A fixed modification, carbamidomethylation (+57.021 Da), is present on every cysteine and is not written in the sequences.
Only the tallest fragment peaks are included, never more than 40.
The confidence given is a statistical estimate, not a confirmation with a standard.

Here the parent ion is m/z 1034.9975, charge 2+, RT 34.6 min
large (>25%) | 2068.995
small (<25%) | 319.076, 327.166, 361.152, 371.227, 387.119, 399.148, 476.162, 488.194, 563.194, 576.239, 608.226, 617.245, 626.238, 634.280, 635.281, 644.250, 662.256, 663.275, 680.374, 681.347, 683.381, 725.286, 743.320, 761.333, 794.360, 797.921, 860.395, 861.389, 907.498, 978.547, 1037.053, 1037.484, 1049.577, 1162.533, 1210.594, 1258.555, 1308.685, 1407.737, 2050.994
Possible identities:
- ASSDDSVVVCAAGGLPGELHK: 0.90
Mods: only the fixed ones; Molecular formula: C86H141N25O32S; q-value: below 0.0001; Protein: Myo-inositol catabolism protein IolD (iolD, A0A0H3C735); Protein positions: 405-425; Taxon: Caulobacter vibrioides; Measured neutral mass: 2067.980 Da; Order taken from the database: A1-D5, G13-L15, P16-K21
Fragment ions:
| m/z | ion |
|---|---|
| 680.374 | y6 |
| 907.498 | y9 |
| 978.547 | y10 |
| 1049.577 | y11 |
| 1308.685 | y13 |
| 1407.737 | y14 |
| 476.162 | b5 |
| 563.194 | b6 |
| 662.256 | b7 |
| 761.333 | b8 |
| 860.395 | b9 |
| 644.250 | b7-H2O |
| 743.320 | b8-H2O |
| 1258.555 | b14-H2O |
| 2068.995 | parent |

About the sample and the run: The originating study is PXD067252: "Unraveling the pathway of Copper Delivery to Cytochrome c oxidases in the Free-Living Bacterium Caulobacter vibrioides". The specimen is from Caulobacter vibrioides NA1000. Sample details: strain: NA1000; material: whole cells. Proteolytic enzyme: trypsin. Acquired on timsTOF Pro.